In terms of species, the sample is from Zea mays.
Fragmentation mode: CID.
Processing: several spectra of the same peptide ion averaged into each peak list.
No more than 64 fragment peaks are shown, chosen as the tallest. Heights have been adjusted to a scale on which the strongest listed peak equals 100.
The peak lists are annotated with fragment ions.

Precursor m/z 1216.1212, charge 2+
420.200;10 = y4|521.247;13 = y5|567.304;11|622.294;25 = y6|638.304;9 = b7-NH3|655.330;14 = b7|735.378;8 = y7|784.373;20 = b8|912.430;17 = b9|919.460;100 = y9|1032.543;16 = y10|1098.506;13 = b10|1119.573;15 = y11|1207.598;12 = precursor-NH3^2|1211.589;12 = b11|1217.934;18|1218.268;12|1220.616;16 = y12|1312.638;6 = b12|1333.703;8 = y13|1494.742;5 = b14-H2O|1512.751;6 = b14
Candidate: VGAEANLEQWLTSLPSLTTGESK
Posterior probability: 99%
Chemical formula: C106H171N27O38; Calculated monoisotopic mass: 2430.2278 Da; Residues the ladder does not order: V1-L7, P15-S16, G20-K23